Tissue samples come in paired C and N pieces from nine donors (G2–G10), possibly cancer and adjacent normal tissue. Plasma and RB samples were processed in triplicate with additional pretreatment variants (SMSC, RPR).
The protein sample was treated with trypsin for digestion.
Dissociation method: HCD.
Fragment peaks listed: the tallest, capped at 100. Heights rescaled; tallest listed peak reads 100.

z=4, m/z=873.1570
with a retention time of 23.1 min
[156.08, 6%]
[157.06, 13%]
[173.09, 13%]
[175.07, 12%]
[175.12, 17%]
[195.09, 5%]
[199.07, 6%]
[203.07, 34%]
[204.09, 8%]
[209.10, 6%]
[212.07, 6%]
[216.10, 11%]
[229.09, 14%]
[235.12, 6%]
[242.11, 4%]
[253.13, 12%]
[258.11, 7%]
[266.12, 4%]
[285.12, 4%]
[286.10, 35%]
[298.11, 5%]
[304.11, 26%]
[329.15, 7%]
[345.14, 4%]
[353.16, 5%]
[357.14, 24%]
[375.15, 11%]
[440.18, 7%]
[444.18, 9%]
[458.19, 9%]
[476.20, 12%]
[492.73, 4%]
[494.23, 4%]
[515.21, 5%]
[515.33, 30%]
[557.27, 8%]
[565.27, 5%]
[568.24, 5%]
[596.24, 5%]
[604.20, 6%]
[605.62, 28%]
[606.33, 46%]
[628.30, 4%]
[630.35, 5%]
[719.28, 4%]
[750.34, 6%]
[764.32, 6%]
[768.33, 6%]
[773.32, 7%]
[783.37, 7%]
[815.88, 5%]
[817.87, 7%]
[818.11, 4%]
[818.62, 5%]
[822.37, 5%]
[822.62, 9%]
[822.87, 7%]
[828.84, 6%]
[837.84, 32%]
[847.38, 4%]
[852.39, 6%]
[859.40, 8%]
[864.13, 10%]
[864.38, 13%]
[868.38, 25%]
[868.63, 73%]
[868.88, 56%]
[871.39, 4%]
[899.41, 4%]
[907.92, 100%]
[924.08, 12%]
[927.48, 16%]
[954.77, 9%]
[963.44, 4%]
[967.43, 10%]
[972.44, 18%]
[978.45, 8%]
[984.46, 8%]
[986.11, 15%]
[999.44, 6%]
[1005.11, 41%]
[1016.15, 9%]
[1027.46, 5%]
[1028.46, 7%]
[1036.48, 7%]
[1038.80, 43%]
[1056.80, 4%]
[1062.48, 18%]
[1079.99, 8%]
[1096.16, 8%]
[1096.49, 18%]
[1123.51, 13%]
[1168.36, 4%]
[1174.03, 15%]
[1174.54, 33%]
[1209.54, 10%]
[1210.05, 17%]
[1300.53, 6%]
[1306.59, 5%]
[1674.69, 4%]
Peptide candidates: {"NNSQIASGQNQPQAAAGSHQLSMGQPHNAAGPSPH": 0.90}
Formula: C142H221N51O51S
Calculated mass: 3488.5988 Da
Matched intensity: 13%
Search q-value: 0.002
Order not shown by the fragments: S3-Q4, S7-Q11, P12-Q25, P26-H27, N28-A29, G31-S33
Fragment assignments:
- 156.08: y1
- 212.07: b2-NH3
- 229.09: b2
- 235.12: y2-H2O
- 253.13: y2
- 298.11: b3-H2O
- 444.18: b4
- 492.73: y10 2+
- 494.23: y5
- 557.27: b5
- 565.27: y6
- 628.30: b6
- 750.34: y8
- 783.37: y24 3+
- 954.77: y29 3+
- 967.43: y10-NH3
- 978.45: y30 3+
- 984.46: y10
- 1016.15: y31 3+
- 1174.54: y24 2+